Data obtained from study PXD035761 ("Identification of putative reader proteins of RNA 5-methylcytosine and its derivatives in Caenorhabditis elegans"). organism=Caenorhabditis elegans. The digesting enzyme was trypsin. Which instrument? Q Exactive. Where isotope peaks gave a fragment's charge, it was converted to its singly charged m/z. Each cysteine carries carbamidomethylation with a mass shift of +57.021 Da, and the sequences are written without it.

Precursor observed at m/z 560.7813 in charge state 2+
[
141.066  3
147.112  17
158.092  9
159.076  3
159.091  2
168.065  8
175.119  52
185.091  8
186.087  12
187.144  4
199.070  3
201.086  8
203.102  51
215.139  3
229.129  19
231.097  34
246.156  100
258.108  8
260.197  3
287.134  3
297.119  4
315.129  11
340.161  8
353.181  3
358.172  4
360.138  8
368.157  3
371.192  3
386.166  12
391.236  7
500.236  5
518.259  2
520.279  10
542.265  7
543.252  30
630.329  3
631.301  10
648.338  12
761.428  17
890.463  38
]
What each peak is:
mz,ion
147.112,y1 +K
260.197,y2 +I
391.236,y3 +M
520.279,y4 +E
648.338,y5 +Q
761.428,y6 +I
890.463,y7 +E
231.097,b2 +TE
360.138,b3 +E
630.329,y5-H2O
203.102,a2
353.181,int EIQ-H2O
371.192,int EIQ
500.236,int EEIQ
Plausible peptides:
#1 TEEIQEMIK (secure)
Molecular formula: C47H81N11O18S
Explained intensity: 39%
Backbone bonds with an ion: 7 of 8
From protein: Acyl-CoA dehydrogenase family member 11 (acds-10, O01590)
Taxon: Caenorhabditis elegans
Measured neutral mass: 1119.548 Da
Order not shown by the fragments: T1-E2